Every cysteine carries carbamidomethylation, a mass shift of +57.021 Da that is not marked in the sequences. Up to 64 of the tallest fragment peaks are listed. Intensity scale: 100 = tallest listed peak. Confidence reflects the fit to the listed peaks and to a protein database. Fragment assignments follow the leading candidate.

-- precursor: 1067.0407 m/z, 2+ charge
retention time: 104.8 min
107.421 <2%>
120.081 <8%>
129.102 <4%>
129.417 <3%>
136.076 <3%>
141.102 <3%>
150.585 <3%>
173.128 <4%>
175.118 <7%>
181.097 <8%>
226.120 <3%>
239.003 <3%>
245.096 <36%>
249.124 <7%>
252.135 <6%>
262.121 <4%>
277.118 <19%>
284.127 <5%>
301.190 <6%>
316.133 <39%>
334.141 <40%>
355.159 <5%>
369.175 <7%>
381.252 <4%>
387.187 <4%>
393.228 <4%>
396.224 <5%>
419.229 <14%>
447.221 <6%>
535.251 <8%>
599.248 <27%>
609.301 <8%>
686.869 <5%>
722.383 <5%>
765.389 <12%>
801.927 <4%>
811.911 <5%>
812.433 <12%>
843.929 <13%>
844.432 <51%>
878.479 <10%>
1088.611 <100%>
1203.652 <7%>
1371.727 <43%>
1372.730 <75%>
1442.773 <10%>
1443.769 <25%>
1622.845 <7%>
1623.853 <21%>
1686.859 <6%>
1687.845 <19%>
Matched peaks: 175.118 y1 +R, 393.228 y3 +AF, 609.301 y5 +SE, 765.389 y7 +GV, 878.479 y8 +L, 1088.611 y10 +PI, 1203.652 y11 +D, 1371.727 y13 +PA, 1442.773 y14 +A, 1686.859 y16 +PM(ox), 843.929 y16++, 277.118 b2 +FE, 334.141 b3 +G, 447.221 b4 +I, 316.133 b3-H2O, 249.124 a2, 419.229 a4, 245.096 PM(ox) internal, 284.127 PAD internal, 355.159 APAD internal, 381.252 PILG internal, 387.187 VSEA internal, 599.248 PM(ox)APAD internal, 120.081 F immonium
Possible sequences:
#1 FEGIPM(ox)APADPILGVSEAFR (99%)
Mods: oxidation on M6; Molecular formula: C97H149N23O29S; Calculated monoisotopic mass: 2132.0612 Da; Precursor mass error: +2.6 ppm; Matched intensity: 59%; Order not fixed by the main ion series: F1-E2, P5-M6, P8-A9, P11-I12, G14-V15, S16-E17, A18-F19

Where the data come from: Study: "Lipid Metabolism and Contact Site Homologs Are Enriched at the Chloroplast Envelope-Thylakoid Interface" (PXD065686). The biological source of the sample is Lathyrus oleraceus. Experimental condition: material: chloroplast membrane fraction; extract: sucrose gradient membrane fraction, in-gel tryptic digest. Protease used: trypsin. Data were collected on Orbitrap Eclipse.